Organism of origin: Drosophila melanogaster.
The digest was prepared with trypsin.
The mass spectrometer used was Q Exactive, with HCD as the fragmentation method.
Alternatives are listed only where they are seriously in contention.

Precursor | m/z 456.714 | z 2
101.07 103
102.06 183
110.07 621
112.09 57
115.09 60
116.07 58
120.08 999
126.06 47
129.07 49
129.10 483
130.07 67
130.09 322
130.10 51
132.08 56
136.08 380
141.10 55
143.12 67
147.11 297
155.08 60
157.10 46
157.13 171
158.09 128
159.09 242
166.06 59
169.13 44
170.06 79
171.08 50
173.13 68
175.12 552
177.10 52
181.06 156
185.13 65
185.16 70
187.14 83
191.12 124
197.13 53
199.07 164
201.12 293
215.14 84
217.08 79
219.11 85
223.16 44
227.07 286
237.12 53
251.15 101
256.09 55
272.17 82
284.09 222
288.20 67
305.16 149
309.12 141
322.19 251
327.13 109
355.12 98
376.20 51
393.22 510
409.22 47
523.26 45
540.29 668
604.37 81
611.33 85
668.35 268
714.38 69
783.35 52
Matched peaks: {"175.12": "y1 +R", "322.19": "y2 +F", "393.22": "y3 +A", "540.29": "y4 +F", "611.33": "y5 +A", "668.35": "y6 +G", "158.09": "y1-17", "305.16": "y2-17", "376.20": "y3-17", "523.26": "y4-17", "227.07": "b2-18", "284.09": "b3-18", "355.12": "b4-18", "102.06": "a1", "217.08": "a2", "101.07": "internal GA-28", "129.07": "internal GA", "191.12": "internal AF-28", "219.11": "internal AF", "112.09": "Imm-R-17", "120.08": "Imm-F"}
Top hit: EDGAFAFR - confident, 99%
PTMs: none; Elemental formula: C41H57N11O13; Theoretical neutral mass: 911.4137 Da; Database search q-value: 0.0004